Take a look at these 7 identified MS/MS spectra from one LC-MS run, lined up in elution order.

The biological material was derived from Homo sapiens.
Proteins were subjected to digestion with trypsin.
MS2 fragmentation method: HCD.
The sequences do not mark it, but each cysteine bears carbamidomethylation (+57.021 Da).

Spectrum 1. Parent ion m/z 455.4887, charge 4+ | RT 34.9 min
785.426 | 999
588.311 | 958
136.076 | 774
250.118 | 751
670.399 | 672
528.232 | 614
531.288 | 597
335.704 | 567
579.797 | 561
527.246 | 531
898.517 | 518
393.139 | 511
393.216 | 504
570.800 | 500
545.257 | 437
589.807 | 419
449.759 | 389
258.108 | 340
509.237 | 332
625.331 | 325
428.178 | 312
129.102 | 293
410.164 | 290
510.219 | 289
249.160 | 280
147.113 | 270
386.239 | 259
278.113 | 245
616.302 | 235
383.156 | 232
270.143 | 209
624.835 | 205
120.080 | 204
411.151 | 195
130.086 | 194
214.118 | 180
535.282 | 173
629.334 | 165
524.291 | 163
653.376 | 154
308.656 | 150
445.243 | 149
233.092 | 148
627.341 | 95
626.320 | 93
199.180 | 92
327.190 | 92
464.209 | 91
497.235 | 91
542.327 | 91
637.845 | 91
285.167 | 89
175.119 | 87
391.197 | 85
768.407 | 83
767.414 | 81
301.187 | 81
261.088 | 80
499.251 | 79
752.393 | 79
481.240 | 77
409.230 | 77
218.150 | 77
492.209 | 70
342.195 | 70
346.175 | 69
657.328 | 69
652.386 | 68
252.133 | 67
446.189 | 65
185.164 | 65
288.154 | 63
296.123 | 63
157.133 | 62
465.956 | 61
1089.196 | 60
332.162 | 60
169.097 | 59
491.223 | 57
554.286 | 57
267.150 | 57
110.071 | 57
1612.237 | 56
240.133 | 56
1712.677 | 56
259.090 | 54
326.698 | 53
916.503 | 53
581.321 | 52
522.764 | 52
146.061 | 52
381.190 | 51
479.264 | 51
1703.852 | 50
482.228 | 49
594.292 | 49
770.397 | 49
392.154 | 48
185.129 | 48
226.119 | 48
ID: QETSVVNYIDQRPAAK
Certainty: 0.99
Elemental formula: C78H127N23O27
Taxon: Homo sapiens
Precursor neutral mass: 1817.926 Da
Peak assignments: 129.102 = y_1-H2O, 130.086 = y_1-NH3, 136.076 = Y immonium, 147.113 = y_1, 169.097 = internal PA, 214.118 = internal VN, 218.150 = y_2, 240.133 = internal PAA, 250.118 = internal NY-CO, 258.108 = b_2, 270.143 = internal TSV-H2O, 278.113 = internal NY, 285.167 = internal QR, 288.154 = internal TSV, 327.190 = y_6-NH3++, 335.704 = y_6++, 386.239 = y_4, 391.197 = internal NYI, 393.216 = y_7++, 428.178 = b_4-H2O, 446.189 = b_4, 449.759 = y_8++, 527.246 = b_5-H2O, 528.232 = b_5-NH3, 531.288 = y_9++, 545.257 = b_5, 579.797 = y_10-NH3++, 588.311 = y_10++, 626.320 = b_6-H2O, 629.334 = y_11-NH3++, 637.845 = y_11++, 653.376 = y_6-NH3, 670.399 = y_6, 767.414 = y_7-H2O, 785.426 = y_7, 898.517 = y_8

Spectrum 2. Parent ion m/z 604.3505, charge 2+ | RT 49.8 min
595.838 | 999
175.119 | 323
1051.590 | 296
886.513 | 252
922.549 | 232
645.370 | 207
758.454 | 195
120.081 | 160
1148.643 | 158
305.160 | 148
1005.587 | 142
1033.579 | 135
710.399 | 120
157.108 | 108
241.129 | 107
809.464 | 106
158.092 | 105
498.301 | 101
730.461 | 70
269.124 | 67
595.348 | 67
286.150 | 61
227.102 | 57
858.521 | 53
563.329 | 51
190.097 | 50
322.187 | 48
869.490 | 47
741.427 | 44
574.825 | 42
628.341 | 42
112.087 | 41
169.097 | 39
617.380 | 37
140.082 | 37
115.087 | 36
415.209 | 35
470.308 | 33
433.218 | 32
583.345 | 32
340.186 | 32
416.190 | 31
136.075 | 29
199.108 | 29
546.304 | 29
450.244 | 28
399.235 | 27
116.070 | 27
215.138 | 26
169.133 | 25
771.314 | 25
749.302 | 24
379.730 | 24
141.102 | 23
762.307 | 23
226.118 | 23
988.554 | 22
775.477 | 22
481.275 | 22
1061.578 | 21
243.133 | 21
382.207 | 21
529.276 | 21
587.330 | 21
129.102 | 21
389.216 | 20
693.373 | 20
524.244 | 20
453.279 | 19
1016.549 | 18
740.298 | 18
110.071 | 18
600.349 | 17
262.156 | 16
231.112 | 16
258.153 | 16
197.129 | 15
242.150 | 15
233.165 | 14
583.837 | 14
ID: RELVFLQFR
Certainty: 0.99
Elemental formula: C57H90N16O13
Taxon: Homo sapiens
Precursor neutral mass: 1206.686 Da
Peak assignments: 112.087 = R-NH3 immonium, 120.081 = F immonium, 157.108 = y_1-H2O, 158.092 = y_1-NH3, 175.119 = y_1, 215.138 = internal EL-CO, 242.150 = internal LQ, 243.133 = internal EL, 258.153 = a_2, 269.124 = b_2-NH3, 286.150 = b_2, 305.160 = y_2-NH3, 322.187 = y_2, 379.730 = b_6++, 382.207 = b_3-NH3, 389.216 = internal FLQ, 399.235 = b_3, 433.218 = y_3-NH3, 450.244 = y_3, 470.308 = a_4, 481.275 = b_4-NH3, 498.301 = b_4, 546.304 = y_4-NH3, 563.329 = y_4, 595.348 = parent-H2O++, 595.838 = parent-NH3++, 617.380 = a_5, 628.341 = b_5-NH3, 645.370 = b_5, 693.373 = y_5-NH3, 710.399 = y_5, 730.461 = a_6, 741.427 = b_6-NH3, 758.454 = b_6, 809.464 = y_6, 858.521 = a_7, 869.490 = b_7-NH3, 886.513 = b_7, 922.549 = y_7, 1005.587 = a_8, 1016.549 = b_8-NH3, 1033.579 = b_8, 1051.590 = y_8

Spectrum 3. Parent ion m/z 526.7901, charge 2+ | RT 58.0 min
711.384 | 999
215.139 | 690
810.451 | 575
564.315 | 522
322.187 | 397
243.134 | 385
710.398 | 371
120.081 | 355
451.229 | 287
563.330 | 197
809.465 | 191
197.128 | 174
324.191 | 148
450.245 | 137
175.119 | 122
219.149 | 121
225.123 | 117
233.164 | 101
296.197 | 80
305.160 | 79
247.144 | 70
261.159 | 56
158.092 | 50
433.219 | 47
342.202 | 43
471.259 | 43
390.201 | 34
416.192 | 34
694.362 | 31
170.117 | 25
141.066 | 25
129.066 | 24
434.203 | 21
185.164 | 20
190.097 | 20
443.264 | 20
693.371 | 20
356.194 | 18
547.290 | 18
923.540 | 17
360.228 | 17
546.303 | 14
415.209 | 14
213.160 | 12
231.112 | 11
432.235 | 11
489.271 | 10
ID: ELVFLQ[Deamidated]FR
Certainty: 0.99
Elemental formula: C51H77N11O13
Taxon: Homo sapiens
Precursor neutral mass: 1051.566 Da
Peak assignments: 120.081 = F immonium, 158.092 = y_1-NH3, 175.119 = y_1, 185.164 = internal LV-CO, 213.160 = internal LV, 215.139 = a_2, 219.149 = internal VF-CO, 225.123 = b_2-H2O, 233.164 = internal FL-CO, 243.134 = b_2, 247.144 = internal VF, 261.159 = internal FL, 305.160 = y_2-NH3, 322.187 = y_2, 324.191 = b_3-H2O, 342.202 = b_3, 356.194 = y_5++, 360.228 = internal LVF, 390.201 = internal FLQ[Deamidated], 433.219 = y_3-H2O, 434.203 = y_3-NH3, 451.229 = y_3, 471.259 = b_4-H2O, 489.271 = b_4, 546.303 = y_4-H2O, 547.290 = y_4-NH3, 564.315 = y_4, 694.362 = y_5-NH3, 711.384 = y_5, 810.451 = y_6, 923.540 = y_7

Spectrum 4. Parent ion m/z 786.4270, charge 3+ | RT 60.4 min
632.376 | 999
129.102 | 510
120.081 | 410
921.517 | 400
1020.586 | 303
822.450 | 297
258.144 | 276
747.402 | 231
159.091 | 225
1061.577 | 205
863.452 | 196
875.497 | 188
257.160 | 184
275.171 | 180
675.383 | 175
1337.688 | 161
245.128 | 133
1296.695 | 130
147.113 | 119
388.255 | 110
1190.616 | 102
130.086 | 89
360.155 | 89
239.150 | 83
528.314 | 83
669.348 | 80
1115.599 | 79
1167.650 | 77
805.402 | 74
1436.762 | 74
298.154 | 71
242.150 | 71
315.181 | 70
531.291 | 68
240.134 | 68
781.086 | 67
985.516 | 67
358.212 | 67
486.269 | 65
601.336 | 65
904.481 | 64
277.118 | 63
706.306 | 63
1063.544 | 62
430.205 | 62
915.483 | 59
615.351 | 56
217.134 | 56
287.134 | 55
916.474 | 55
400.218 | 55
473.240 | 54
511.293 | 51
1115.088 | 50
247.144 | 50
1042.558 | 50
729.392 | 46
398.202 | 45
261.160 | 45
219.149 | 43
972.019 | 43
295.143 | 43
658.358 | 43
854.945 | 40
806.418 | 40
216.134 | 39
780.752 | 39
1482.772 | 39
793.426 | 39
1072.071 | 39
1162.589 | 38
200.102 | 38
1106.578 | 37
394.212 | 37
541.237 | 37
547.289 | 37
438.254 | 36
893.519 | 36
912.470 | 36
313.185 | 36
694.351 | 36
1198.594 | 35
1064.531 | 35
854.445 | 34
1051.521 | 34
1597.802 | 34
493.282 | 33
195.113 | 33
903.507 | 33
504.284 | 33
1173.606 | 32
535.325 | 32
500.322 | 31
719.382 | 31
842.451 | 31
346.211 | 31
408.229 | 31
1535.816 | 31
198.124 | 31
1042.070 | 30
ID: KSAQLFFVVFEWKDPFIQK
Certainty: 0.99
Elemental formula: C117H169N25O27
Taxon: Homo sapiens
Precursor neutral mass: 2356.259 Da
Peak assignments: 120.081 = F immonium, 129.102 = y_1-H2O, 130.086 = y_1-NH3, 147.113 = y_1, 159.091 = W immonium, 198.124 = b_2-H2O, 200.102 = internal AQ, 216.134 = b_2, 217.134 = internal PF-CO, 219.149 = internal FV-CO, 242.150 = internal QL, 245.128 = internal PF, 247.144 = internal FV, 257.160 = y_2-H2O, 258.144 = y_2-NH3, 261.160 = internal LF, 275.171 = y_2, 277.118 = internal FE, 287.134 = internal SAQ, 295.143 = internal FF, 313.185 = internal AQL, 315.181 = internal WK, 346.211 = internal FVV, 358.212 = internal PFI, 360.155 = internal DPF, 388.255 = y_3, 394.212 = internal FFV, 398.202 = b_4-NH3, 400.218 = internal SAQL, 408.229 = internal LFF, 430.205 = internal WKD, 438.254 = y_7++, 473.240 = internal DPFI, 486.269 = internal PFIQ, 493.282 = internal FFVV, 500.322 = a_5, 528.314 = b_5, 531.291 = y_8++, 535.325 = y_4, 615.351 = y_5-NH3, 632.376 = y_5, 658.358 = b_6-NH3, 669.348 = y_10++, 675.383 = b_6, 729.392 = y_6-H2O, 747.402 = y_6, 780.752 = parent-NH3+++, 781.086 = parent-NH3+++ iso1, 822.450 = b_7, 854.445 = b_14-H2O++, 854.945 = b_14-NH3++, 863.452 = b_14++, 875.497 = y_7, 893.519 = a_8, 903.507 = b_8-H2O, 915.483 = y_14++, 921.517 = b_8, 972.019 = y_15++, 985.516 = b_16++, 1020.586 = b_9, 1061.577 = y_8, 1106.578 = y_18-NH3++, 1115.088 = y_18++, 1115.599 = y_18++ iso1, 1167.650 = b_10, 1190.616 = y_9, 1296.695 = b_11, 1337.688 = y_10, 1436.762 = y_11, 1482.772 = b_12, 1535.816 = y_12

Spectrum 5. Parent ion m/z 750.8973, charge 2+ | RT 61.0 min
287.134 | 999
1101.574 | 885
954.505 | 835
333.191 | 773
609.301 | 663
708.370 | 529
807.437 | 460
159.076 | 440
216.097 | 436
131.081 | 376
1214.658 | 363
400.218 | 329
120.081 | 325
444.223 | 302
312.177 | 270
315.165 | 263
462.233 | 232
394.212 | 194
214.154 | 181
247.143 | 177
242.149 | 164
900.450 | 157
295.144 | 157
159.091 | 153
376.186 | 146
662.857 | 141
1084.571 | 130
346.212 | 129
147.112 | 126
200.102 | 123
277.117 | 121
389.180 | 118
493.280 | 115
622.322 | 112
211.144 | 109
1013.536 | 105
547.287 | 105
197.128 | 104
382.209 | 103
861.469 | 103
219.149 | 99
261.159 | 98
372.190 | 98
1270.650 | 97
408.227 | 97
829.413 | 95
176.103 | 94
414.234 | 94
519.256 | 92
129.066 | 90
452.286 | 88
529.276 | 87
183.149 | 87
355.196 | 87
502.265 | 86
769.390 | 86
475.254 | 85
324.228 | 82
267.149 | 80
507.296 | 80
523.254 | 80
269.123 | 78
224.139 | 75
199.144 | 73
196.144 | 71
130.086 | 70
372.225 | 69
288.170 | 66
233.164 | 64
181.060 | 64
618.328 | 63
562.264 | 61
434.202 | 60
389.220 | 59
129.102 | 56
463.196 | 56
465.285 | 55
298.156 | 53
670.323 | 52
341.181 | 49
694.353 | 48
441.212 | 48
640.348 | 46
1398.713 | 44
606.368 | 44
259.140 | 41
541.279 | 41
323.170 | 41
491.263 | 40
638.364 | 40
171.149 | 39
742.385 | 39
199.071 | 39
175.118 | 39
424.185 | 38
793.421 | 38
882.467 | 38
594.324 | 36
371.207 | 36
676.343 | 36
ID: SAQLFFVVFEWK
Certainty: 0.99
Elemental formula: C76H105N15O17
Taxon: Homo sapiens
Precursor neutral mass: 1499.780 Da
Peak assignments: 120.081 = F immonium, 129.102 = y_1-H2O, 130.086 = y_1-NH3, 131.081 = a_2, 147.112 = y_1, 159.076 = b_2, 159.091 = W immonium, 171.149 = internal VV-CO, 199.144 = internal VV, 200.102 = internal AQ, 214.154 = internal QL-CO, 219.149 = internal FV-CO, 233.164 = internal LF-CO, 242.149 = internal QL, 247.143 = internal FV, 259.140 = a_3, 261.159 = internal LF, 267.149 = internal FF-CO, 269.123 = b_3-H2O, 277.117 = internal FE, 287.134 = b_3, 295.144 = internal FF, 333.191 = y_2, 346.212 = internal FVV, 372.225 = a_4, 376.186 = internal VFE, 382.209 = b_4-H2O, 389.220 = internal QLF, 394.212 = internal FFV, 400.218 = b_4, 408.227 = internal LFF, 444.223 = y_3-H2O, 462.233 = y_3, 463.196 = internal FEW, 475.254 = internal VVFE, 493.280 = internal FFVV, 507.296 = internal LFFV, 529.276 = b_5-H2O, 547.287 = b_5, 562.264 = internal VFEW, 609.301 = y_4, 662.857 = y_10-H2O++, 676.343 = b_6-H2O, 694.353 = b_6, 708.370 = y_5, 742.385 = parent-NH3++, 793.421 = b_7, 807.437 = y_6, 954.505 = y_7, 1101.574 = y_8, 1214.658 = y_9

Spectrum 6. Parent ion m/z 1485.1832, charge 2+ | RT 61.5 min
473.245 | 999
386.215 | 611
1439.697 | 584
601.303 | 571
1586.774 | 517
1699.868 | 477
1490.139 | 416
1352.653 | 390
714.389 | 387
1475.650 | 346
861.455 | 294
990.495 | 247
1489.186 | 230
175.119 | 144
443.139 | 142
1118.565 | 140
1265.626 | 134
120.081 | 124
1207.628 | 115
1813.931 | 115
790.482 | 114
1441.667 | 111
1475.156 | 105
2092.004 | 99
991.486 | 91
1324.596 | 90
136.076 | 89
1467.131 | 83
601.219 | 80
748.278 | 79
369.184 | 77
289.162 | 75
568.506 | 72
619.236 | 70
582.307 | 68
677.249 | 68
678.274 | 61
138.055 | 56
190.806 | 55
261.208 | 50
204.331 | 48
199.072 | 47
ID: [Acetyl]-SSEDFSAIDYLLFSSFQEFLQSPNR
Certainty: 0.90
Elemental formula: C135H193N31O45
Taxon: Homo sapiens
Precursor neutral mass: 2968.352 Da
Peak assignments: 120.081 = F immonium, 136.076 = Y immonium, 175.119 = y_1, 199.072 = b_2-H2O, 289.162 = y_2, 369.184 = y_3-NH3, 386.215 = y_3, 443.139 = b_4-H2O, 473.245 = y_4, 601.303 = y_5, 677.249 = b_6-H2O, 714.389 = y_6, 748.278 = b_7-H2O, 861.455 = y_7, 990.495 = y_8, 1118.565 = y_9, 1265.626 = y_10, 1352.653 = y_11, 1439.697 = y_12, 1586.774 = y_13, 1699.868 = y_14

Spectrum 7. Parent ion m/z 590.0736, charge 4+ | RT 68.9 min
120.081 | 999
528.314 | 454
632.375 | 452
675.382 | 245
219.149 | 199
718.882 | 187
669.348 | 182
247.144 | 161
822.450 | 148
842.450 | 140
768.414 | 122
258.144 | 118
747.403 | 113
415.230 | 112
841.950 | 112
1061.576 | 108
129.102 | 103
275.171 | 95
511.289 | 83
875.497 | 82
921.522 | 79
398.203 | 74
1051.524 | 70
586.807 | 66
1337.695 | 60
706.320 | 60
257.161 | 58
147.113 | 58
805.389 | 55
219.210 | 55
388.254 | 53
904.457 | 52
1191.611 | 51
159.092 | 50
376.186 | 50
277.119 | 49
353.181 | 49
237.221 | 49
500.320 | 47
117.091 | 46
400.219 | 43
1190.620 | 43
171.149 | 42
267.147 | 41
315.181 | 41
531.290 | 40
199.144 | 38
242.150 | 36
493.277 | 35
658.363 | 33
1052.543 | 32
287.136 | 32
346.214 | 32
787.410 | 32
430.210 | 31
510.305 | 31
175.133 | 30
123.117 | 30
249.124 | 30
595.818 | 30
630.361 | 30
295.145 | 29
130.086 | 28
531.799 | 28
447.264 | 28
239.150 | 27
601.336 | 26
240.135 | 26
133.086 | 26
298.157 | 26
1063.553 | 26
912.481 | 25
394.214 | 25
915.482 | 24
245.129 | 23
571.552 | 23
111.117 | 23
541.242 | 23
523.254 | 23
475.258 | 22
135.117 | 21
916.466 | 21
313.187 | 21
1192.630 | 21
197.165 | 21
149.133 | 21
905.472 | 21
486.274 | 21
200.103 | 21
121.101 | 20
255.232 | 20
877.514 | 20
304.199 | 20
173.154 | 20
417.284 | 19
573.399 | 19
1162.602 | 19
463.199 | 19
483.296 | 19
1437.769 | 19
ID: KSAQLFFVVFEWKDPFIQK
Certainty: 0.99
Elemental formula: C117H169N25O27
Taxon: Homo sapiens
Precursor neutral mass: 2356.265 Da
Peak assignments: 120.081 = F immonium, 129.102 = y_1-H2O, 130.086 = y_1-NH3, 147.113 = y_1, 159.092 = W immonium, 171.149 = internal VV-CO, 199.144 = internal VV, 200.103 = internal AQ, 219.149 = internal FV-CO, 242.150 = internal QL, 245.129 = internal PF, 247.144 = internal FV, 249.124 = internal FE-CO, 257.161 = y_2-H2O, 258.144 = y_2-NH3, 267.147 = internal FF-CO, 275.171 = y_2, 277.119 = internal FE, 287.136 = internal SAQ, 295.145 = internal FF, 313.187 = internal AQL, 315.181 = internal WK, 346.214 = internal FVV, 376.186 = internal VFE, 388.254 = y_3, 394.214 = internal FFV, 398.203 = b_4-NH3, 400.219 = internal SAQL, 415.230 = b_4, 430.210 = internal WKD, 463.199 = internal FEW, 475.258 = internal VVFE, 486.274 = internal PFIQ, 493.277 = internal FFVV, 500.320 = a_5, 510.305 = b_5-H2O, 511.289 = b_5-NH3, 528.314 = b_5, 531.290 = y_8++, 586.807 = y_9-H2O++, 595.818 = y_9++, 632.375 = y_5, 669.348 = y_10++, 675.382 = b_6, 718.882 = y_11++, 747.403 = y_6, 768.414 = y_12++, 822.450 = b_7, 841.950 = y_13++, 842.450 = y_13++ iso1, 875.497 = y_7, 915.482 = y_14++, 921.522 = b_8, 1061.576 = y_8, 1190.620 = y_9, 1337.695 = y_10